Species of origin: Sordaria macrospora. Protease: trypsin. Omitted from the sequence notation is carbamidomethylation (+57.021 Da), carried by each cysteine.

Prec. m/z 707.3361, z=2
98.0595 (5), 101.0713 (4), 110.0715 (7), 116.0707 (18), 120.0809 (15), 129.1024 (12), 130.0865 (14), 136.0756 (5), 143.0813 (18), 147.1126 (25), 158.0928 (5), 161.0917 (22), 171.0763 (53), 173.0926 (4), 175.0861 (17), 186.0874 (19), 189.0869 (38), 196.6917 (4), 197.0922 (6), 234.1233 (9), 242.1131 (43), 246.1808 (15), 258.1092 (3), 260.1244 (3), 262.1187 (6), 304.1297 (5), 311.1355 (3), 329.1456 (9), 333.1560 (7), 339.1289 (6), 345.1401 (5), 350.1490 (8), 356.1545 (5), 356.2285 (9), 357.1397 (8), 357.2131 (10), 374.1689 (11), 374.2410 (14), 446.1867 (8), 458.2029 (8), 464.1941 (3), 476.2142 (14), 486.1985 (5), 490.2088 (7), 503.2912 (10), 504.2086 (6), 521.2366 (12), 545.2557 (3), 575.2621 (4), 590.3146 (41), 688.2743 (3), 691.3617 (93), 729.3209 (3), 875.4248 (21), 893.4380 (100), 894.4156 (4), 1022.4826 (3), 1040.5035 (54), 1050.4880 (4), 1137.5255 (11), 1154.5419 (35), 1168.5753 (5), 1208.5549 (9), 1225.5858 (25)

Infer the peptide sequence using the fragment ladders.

The precursor, m/z 707.3361 with charge state 2+, has neutral mass 1412.658 Da.

The y-ion series, read from the C-terminus, with a start of 19.018 (water plus a proton):
y1 147.1126: +128.0948 = K
y2 246.1808: +99.0682 = V
y3 374.2410: +128.0602 = Q
y5 590.3146: +216.0736 = a gap, perhaps D + T, or E + S
y6 691.3617: +101.0471 = T
y ion 893.4380: +202.0763 = a gap, perhaps A + M, or D + S, or T + T
y ion 1040.5035: +147.0655 = F
y ion 1154.5419: +114.0384 = N
y ion 1225.5858: +71.0439 = A
From the final y ion to the whole peptide (MH+): 188.08 = a gap, perhaps G + M, or S + T

From the N-terminus, the b series, with one proton (1.007) as its origin:
b2 189.0869: +188.0796 = a gap, perhaps G + M, or S + T
b3 260.1244: +71.0375 = A
b4 374.1689: +114.0445 = N
b5 521.2366: +147.0677 = F

Result: [gap 188.0796]ANF[gap 202.0763]T[gap 216.0736]QVK, incomplete where a mass is shown.

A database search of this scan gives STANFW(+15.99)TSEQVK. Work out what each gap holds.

The gap of 188.0796 is ST, calculated 188.080.
The gap of 202.0763 is W(+15.99), calculated 202.074.
The gap of 216.0736 is SE, calculated 216.075.
Total: 1412.657 Da calculated, 1412.658 Da from the precursor.

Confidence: 90%
Marked peaks: 147.1126 -> y1, 246.1808 -> y2, 374.2410 -> y3, 590.3146 -> y5, 691.3617 -> y6, 893.4380 -> y7, 1040.5035 -> y8, 1154.5419 -> y9, 1225.5858 -> y10, 189.0869 -> b2, 260.1244 -> b3, 374.1689 -> b4, 521.2366 -> b5, 129.1024 -> y1-H2O, 130.0865 -> y1-NH3, 356.2285 -> y3-H2O, 357.2131 -> y3-NH3, 875.4248 -> y7-H2O, 1137.5255 -> y9-NH3, 1208.5549 -> y10-NH3, 171.0763 -> b2-H2O, 242.1131 -> b3-H2O, 356.1545 -> b4-H2O, 357.1397 -> b4-NH3, 504.2086 -> b5-NH3, 161.0917 -> a2, 158.0928 -> internal AN-CO, 173.0926 -> internal TA, 186.0874 -> internal AN, 234.1233 -> internal NF-CO, 258.1092 -> internal EQ, 262.1187 -> internal NF, 304.1297 -> internal W(+15.99)T, 333.1560 -> internal ANF, 345.1401 -> internal SEQ, 350.1490 -> internal FW(+15.99), 446.1867 -> internal TSEQ, 464.1941 -> internal NFW(+15.99), 101.0713 -> immonium Q, 120.0809 -> immonium F